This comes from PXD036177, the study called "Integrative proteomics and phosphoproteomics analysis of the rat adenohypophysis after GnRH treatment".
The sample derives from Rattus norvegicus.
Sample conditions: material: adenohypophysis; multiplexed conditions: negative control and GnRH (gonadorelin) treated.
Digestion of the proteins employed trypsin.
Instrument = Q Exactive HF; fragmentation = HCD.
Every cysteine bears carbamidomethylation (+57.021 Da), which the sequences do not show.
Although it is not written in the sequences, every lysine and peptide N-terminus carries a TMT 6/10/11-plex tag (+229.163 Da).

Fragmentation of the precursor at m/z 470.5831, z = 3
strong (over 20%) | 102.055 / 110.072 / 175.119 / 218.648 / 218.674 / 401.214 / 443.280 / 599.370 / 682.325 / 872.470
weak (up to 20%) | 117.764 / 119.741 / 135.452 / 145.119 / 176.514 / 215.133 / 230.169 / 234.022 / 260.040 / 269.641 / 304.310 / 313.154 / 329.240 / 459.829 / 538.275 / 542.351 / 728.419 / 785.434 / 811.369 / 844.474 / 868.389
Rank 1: VNVGEGSHPER (0.99)
Error: +0.9 ppm
Intensity explained: 76%
Bond coverage: 9 of 10
Protein: Filamin-C (Flnc, D3ZHA0)
Location: 757-767
Protein's organism: Rattus norvegicus
Observed mass: 1408.727 Da
Stretches of unproven order: P9-E10
Identified fragments:
102.055,imm(E)
110.072,imm(H)
175.119,y1
230.169,intact tag
269.641,y4²⁺
313.154,y5²⁺
329.240,b1
401.214,y3
443.280,b2
538.275,y4
542.351,b3
599.370,b4
682.325,y6
728.419,b5
785.434,b6
811.369,y7
844.474,a7
868.389,y8
872.470,b7